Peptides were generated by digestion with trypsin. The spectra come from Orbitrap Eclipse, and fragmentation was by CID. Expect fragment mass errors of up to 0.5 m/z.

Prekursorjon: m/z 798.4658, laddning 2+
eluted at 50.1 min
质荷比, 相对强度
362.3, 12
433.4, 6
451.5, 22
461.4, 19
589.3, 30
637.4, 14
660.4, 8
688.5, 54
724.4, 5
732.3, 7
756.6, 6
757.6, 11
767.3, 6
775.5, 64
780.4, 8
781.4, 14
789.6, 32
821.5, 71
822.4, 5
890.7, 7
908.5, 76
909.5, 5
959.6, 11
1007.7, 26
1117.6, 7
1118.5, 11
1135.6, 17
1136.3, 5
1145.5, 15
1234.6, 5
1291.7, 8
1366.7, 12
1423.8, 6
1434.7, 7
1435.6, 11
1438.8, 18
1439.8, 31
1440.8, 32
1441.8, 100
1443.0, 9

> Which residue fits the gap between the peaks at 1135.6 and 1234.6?
The spacing of 99.0 matches valine (V), whose residue mass is 99.1.

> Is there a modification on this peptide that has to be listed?
Yes, it is modified: a TMTpro tag on the N-terminus and a TMTpro tag on K10.

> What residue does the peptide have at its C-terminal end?
That is lysine (K).

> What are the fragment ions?
451.5 -> y1, 637.4 -> y3, 724.4 -> y4, 821.5 -> y5, 908.5 -> y6, 1007.7 -> y7, 1135.6 -> y8, 1234.6 -> y9, 362.3 -> b1, 461.4 -> b2, 589.3 -> b3, 688.5 -> b4, 775.5 -> b5, 959.6 -> b7, 1145.5 -> b9, 890.7 -> y6-H2O, 757.6 -> b5-H2O, 660.4 -> a4, 789.6 -> p-H2O++, 822.4 -> y5 iso1, 909.5 -> y6 iso1

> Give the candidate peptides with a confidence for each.
1. (+304.21)-GVQVSPSGEK(+304.21), confident, 99%

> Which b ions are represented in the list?
b1, b2, b3, b4, b5, b7 and b9.

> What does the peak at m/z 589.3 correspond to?
m/z 589.3 is assigned as b3, that is, the first 3 residues (GVQ), charge 1+.

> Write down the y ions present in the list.
y1, y3, y4, y5, y6, y7, y8 and y9.